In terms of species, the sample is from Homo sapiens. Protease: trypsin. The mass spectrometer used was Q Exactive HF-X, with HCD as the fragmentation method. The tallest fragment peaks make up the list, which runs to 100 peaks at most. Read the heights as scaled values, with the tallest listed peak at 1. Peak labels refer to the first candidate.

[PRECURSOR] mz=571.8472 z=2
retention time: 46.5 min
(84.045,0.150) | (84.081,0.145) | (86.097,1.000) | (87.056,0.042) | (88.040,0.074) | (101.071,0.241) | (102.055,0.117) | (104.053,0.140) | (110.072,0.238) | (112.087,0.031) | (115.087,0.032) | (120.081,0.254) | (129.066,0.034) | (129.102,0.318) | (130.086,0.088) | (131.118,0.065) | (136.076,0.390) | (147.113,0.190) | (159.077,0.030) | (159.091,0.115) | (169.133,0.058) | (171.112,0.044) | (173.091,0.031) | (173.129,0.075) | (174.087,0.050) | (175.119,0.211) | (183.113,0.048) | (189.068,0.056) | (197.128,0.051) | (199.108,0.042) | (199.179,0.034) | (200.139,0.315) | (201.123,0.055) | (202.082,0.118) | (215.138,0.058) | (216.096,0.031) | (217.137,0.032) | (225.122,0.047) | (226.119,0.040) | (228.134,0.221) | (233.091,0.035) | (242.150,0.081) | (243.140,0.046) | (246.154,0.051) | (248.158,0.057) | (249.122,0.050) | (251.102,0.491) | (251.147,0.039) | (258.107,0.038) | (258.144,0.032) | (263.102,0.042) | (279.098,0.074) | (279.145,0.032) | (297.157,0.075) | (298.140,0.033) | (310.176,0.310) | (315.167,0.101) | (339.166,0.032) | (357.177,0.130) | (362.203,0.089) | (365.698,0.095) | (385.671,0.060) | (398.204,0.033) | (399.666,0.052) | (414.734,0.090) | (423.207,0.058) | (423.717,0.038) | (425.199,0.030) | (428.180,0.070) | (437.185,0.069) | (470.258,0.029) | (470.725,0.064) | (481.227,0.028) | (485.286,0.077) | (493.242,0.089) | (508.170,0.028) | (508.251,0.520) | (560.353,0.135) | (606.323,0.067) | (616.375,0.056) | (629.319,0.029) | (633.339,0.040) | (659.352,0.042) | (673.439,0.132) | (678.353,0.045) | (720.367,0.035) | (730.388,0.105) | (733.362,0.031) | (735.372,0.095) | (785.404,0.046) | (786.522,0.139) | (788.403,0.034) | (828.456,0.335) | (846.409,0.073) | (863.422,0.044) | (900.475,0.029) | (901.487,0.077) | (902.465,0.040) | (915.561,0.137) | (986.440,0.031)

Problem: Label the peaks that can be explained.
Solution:
y1 +K 147.113
y5 560.353
y6 +L 673.439
y7 +L 786.522
y8 +E 915.561
b2 +NL 228.134
b3 +E 357.177
b4 +L 470.258
y1-H2O 129.102
y1-NH3 130.086
b3-H2O 339.166
a1 87.056
a2 200.139
int(SVA) 258.144
Imm-E-H2O 84.045
Imm-K-NH3 84.081
Imm-L/I 86.097
Imm-E 102.055
Imm-R-NH3 112.087

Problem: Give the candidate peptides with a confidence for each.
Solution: NLELLSVARK - 99%

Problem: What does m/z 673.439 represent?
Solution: Assignment for m/z 673.439: y6, i.e. the last 6 residues (LSVARK), charge 1+.

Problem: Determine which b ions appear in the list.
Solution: b2, b3 and b4.

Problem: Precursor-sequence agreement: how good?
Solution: The m/z should be 571.8482 in theory, so the error is -1.8 ppm.